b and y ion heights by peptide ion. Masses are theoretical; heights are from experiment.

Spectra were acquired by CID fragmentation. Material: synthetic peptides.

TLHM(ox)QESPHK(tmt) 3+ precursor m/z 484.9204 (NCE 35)
215.139 2 b2
257.171 8 y2^2
305.697 6 y3^2
349.213 5 y4^2
352.198 5 b3
376.276 5 y1
413.735 100 y5^2
422.187 1 b7^2
470.713 4 b8^2
477.764 4 y6^2
513.335 3 y2
539.243 1 b9^2
551.282 20 y7^2
610.387 4 y3
619.811 31 y8^2
756.334 3 b6
843.367 1 b7

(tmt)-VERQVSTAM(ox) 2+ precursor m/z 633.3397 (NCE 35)
421.258 14 b5^2
458.281 14 b2
515.298 57 b7^2
550.817 100 b8^2
841.509 14 b5
937.441 14 y8
1100.626 14 b8

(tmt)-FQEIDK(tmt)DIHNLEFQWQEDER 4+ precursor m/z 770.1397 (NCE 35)
304.162 16 y2
377.239 4 b1
419.188 4 y3
431.688 1 y6^2
505.297 3 b2
528.964 20 b9^3
544.246 1 y12^3
548.231 11 y4
566.979 29 b10^3
569.252 3 y8^2
604.673 19 b11^3
610.358 4 b6^2
634.340 6 b3
647.688 97 b12^3
667.871 100 b7^2
676.290 20 y5
690.315 4 y10^2
696.710 47 b13^3
724.414 42 b8^2
739.369 32 y15^3
747.424 3 b4
792.943 24 b9^2
801.423 15 b15^3
815.866 8 y12^2
844.109 14 b16^3
849.964 7 b10^2
858.421 1 y18^3
862.369 48 y6
872.408 49 y13^2
887.123 8 b17^3
901.107 2 y19^3
906.506 8 b11^2
925.466 79 b18^3
968.480 6 b19^3
971.028 22 b12^2
990.428 16 y7
1044.562 12 b13^2
1108.591 12 b14^2
1137.496 24 y8
1201.631 3 b15^2
1266.539 13 y9
1379.623 5 y10
1493.666 4 y11

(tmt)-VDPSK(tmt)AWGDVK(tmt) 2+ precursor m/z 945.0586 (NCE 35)
329.239 2 b1
376.276 6 y1
444.266 24 b2
475.344 21 y2
647.393 3 y4
707.890 11 b9^2
723.429 100 y9^2
757.424 2 b10^2
780.943 4 y10^2
833.472 3 y5
904.509 3 y6
985.608 2 b5
1056.645 2 b6
1242.725 3 b7
1299.746 1 b8
1414.773 19 b9
1445.852 29 y9
1513.842 2 b10
1560.879 3 y10

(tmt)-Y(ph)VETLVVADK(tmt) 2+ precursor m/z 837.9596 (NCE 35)
376.276 100 y1
473.200 23 b1
491.303 23 y2
562.340 47 y3
572.268 10 b2
661.408 59 y4
701.311 31 b3
760.477 61 y5
802.359 10 b4
873.561 18 y6
915.443 23 b5
974.608 27 y7
1014.511 64 b6
1103.651 18 y8
1113.579 50 b7
1184.617 21 b8
1202.719 20 y9
1299.644 83 b9

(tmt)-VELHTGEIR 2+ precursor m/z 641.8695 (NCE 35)
288.203 79 y2
329.239 19 b1
354.716 1 b4^2
405.240 4 b5^2
433.750 2 b6^2
458.281 40 b2
474.267 5 y4
477.754 1 y8^2
498.272 39 b7^2
554.814 20 b8^2
571.365 23 b3
575.315 11 y5
708.424 18 b4
712.374 22 y6
809.472 6 b5
825.458 35 y7
866.493 5 b6
954.500 38 y8
995.536 100 b7
1108.620 20 b8

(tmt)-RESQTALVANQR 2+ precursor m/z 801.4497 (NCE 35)
303.178 3 y2
386.271 7 b1
417.220 4 y3
436.751 2 y8^2
451.748 4 b6^2
488.258 4 y4
508.290 5 b7^2
515.314 6 b2
544.296 7 y10^2
557.825 13 b8^2
587.326 6 y5
593.343 12 b9^2
602.346 3 b3
650.365 8 b10^2
700.410 13 y6
714.394 35 b11^2
730.405 11 b4
771.447 100 y7
831.452 2 b5
872.495 7 y8
902.489 6 b6
1000.553 4 y9
1015.573 10 b7
1087.585 27 y10
1114.642 12 b8
1185.679 7 b9
1216.628 20 y11
1299.722 7 b10
1427.780 20 b11

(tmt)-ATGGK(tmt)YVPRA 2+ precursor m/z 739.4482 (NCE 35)
301.207 11 b1
343.209 9 y3
402.255 4 b2
437.282 3 b5^2
442.277 4 y4
459.276 2 b3
481.803 1 y6^2
510.314 3 y7^2
516.298 2 b4
518.813 13 b6^2
538.824 2 y8^2
568.347 47 b7^2
589.348 9 y9^2
605.341 6 y5
616.874 7 b8^2
694.924 100 b9^2
873.556 6 b5
962.598 13 y6
1019.620 3 y7
1036.619 14 b6
1076.641 12 y8
1135.688 30 b7
1177.689 19 y9
1232.740 2 b8

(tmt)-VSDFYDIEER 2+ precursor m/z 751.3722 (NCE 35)
304.162 33 y2
329.239 10 b1
416.271 6 b2
433.204 3 y3
531.298 61 b3
546.288 81 y4
661.315 4 y5
678.366 9 b4
824.378 4 y6
841.429 8 b5
956.456 100 b6
971.447 56 y7
1069.540 14 b7
1086.474 4 y8
1173.506 20 y9
1198.583 37 b8
1327.625 14 b9

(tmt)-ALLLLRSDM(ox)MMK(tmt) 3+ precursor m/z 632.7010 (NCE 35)
376.276 20 y1
507.316 20 y2
527.375 10 b3
556.355 100 b8^2
640.460 10 b4
785.392 30 y4

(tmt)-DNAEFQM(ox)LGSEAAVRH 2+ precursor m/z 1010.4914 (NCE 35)
345.197 7 b1
553.320 7 y5
659.320 21 b4
806.388 14 b5
826.417 14 y8
932.957 100 b15^2
934.447 21 b6
939.501 7 y9
1361.663 7 y12
1864.906 7 b15

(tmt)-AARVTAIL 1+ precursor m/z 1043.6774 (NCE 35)
301.207 3 b1
372.244 5 b2
528.346 21 b3
627.414 6 b4
672.440 5 y6
728.462 8 b5
743.477 5 y7
799.499 33 b6
912.583 100 b7

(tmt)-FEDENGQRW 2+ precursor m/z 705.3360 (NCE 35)
361.198 1 y2
377.239 9 b1
452.699 1 y7^2
489.257 3 y3
506.281 17 b2
517.220 1 y8^2
546.278 8 y4
603.291 53 b8^2
621.308 100 b3
660.321 26 y5
750.351 22 b4
789.364 73 y6
864.394 9 b5
904.391 15 y7
921.415 6 b6
1033.433 9 y8
1049.474 10 b7

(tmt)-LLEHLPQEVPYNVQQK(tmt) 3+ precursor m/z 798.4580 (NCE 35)
343.254 1 b1
361.724 3 b4^2
376.276 9 y1
418.266 2 b5^2
456.338 1 b2
466.792 1 b6^2
504.334 13 y2
530.821 7 b7^2
553.314 36 y7^2
585.381 6 b3
595.343 65 b8^2
602.848 4 y8^2
632.393 22 y3
644.877 88 b9^2
693.403 5 b10^2
722.440 15 b4
731.461 10 y4
774.935 8 b11^2
779.925 25 y11^2
831.956 12 b12^2
835.524 60 b5
836.467 27 y12^2
845.504 9 y5
881.490 25 b13^2
945.520 10 b14^2
1008.568 4 y6
1009.549 9 b15^2
1060.635 1 b7
1105.620 100 y7
1189.678 3 b8
1204.689 5 y8
1288.746 23 b9
1333.731 3 y9
1558.843 1 y11